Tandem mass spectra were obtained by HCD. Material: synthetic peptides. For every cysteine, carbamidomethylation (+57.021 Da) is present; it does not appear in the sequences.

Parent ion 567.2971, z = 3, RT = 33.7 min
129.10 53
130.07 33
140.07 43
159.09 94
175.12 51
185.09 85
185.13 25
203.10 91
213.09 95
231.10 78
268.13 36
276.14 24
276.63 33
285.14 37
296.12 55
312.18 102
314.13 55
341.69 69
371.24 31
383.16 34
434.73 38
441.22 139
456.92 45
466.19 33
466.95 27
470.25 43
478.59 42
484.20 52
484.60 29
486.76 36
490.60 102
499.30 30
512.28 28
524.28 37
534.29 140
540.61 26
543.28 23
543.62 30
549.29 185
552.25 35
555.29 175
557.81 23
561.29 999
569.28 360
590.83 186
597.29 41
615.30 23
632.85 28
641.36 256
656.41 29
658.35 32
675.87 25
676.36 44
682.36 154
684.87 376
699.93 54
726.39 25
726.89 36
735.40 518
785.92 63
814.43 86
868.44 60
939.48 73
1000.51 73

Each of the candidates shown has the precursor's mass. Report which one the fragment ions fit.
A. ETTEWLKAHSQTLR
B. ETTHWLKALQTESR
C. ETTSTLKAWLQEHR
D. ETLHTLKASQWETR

C: ETTSTLKAWLQEHR. b and y ions that find a matching peak: 5 for A, 5 for B, 18 for C and 4 for D.

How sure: high, 99%
Peak labels:
159.09 → immonium W
175.12 → y1
203.10 → a2
213.09 → b2-H2O
231.10 → b2
276.14 → y4-H2O^2
276.63 → y4-NH3^2
285.14 → y4^2
312.18 → y2
314.13 → b3-H2O
341.69 → y5^2
434.73 → y6^2
441.22 → y3
456.92 → y11^3
470.25 → y7^2
490.60 → y12^3
499.30 → internal LKAW
524.28 → y13^3
534.29 → y8^2
552.25 → y4-NH3
561.29 → parent-H2O^3
569.28 → y4
590.83 → y9^2
615.30 → b6-H2O
632.85 → y10-NH3^2
641.36 → y10^2
675.87 → y11-H2O^2
676.36 → y11-NH3^2
682.36 → y5
684.87 → y11^2
726.39 → y12-H2O^2
726.89 → y12-NH3^2
735.40 → y12^2
785.92 → y13^2
814.43 → b8-H2O
868.44 → y6
939.48 → y7
1000.51 → b9-H2O